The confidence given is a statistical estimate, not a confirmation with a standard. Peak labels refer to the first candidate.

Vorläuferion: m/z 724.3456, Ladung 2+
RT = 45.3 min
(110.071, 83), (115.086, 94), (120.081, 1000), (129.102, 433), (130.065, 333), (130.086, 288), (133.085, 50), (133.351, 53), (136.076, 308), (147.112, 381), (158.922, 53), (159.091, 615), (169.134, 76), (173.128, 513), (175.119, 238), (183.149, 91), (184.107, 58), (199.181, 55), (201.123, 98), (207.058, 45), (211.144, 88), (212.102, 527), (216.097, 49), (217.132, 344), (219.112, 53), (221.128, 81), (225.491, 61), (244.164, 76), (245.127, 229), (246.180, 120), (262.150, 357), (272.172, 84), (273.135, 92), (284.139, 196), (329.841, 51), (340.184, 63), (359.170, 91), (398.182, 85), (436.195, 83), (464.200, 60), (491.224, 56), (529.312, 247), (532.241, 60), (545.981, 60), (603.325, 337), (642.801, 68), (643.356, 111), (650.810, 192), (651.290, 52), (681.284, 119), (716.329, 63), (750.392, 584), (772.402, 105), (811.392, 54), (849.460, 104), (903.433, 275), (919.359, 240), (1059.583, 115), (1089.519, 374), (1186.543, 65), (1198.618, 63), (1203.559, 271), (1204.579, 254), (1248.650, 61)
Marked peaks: y1 (147.112), y2 (246.180), y4 (529.312), y5 (643.356), y6 (772.402), y7 (903.433), y8 (1089.519), y9 (1203.559), y10++ (650.810), b2 (245.127), b3 (359.170), y1-H2O (129.102), y1-NH3 (130.086), y9-NH3 (1186.543), a2 (217.132), int PN-CO (184.107), int PN (212.102), int PW (284.139), int PNW (398.182), imm F (120.081), imm W (159.091)
Call: FPNWMENPWVK [very high, 99%]
Mods: none
Chemical formula: C70H94N16O16S
Monoisotopic mass: 1446.6754 Da
Error: +0.8 ppm
Share of listed intensity explained: 52%
Bonds covered: 9 of 10
Species: Homo sapiens

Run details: The sample originates from Homo sapiens. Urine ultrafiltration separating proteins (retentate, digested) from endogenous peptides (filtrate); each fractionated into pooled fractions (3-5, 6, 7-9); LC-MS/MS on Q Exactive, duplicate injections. The sample: material: urine; clinical group: healthy; extract: protein fraction (ultrafiltration retentate, digested); fraction: fraction 6; method: LC-MS/MS, Q Exactive. Fragmentation by HCD.